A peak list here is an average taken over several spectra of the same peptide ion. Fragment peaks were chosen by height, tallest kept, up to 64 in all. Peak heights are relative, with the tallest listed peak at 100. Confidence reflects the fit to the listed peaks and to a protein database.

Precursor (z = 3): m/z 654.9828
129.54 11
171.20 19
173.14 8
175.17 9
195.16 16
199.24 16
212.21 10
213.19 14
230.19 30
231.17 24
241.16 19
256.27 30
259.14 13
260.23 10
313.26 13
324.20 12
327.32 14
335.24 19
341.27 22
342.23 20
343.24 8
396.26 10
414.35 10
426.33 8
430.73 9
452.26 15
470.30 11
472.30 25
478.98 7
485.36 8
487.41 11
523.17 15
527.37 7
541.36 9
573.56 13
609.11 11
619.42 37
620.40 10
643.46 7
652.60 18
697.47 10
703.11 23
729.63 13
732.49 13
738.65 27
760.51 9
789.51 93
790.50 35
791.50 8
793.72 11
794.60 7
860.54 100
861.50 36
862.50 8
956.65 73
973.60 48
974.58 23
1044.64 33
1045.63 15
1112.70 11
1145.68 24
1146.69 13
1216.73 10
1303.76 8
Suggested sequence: EETQATSATALAGLFHC(cam)R, very strong
PTMs: carbamidomethylation on C17; Calculated monoisotopic mass: 1961.9265 Da; Explained intensity: 59%; Backbone bonds with an ion: 15 of 17; Order taken from the database: T3-Q4
Peak annotations: y1+ (175.17), b2-H2O+ (241.16), b2+ (259.14), y2+ (335.24), b4-H2O+ (470.30), y3+ (472.30), y9++ (523.17), b5-H2O+ (541.36), y10++ (573.56), y11++ (609.11), y4+ (619.42), y4+ M+1 (620.40), y12++ (652.60), y13++ (703.11), y14-H2O++ (729.63), y5+ (732.49), y14++ (738.65), y6+ (789.51), y6+ M+1 (790.50), y7+ (860.54), y7+ M+1 (861.50), y8+ (973.60), y8+ M+1 (974.58), y9+ (1044.64), y9+ M+1 (1045.63), y10+ (1145.68), y10+ M+1 (1146.69), y11+ (1216.73), y12+ (1303.76)

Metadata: Species sampled: Zea mays. Fragmentation by HCD. MS2 resolution: low (0.5 m/z tolerance).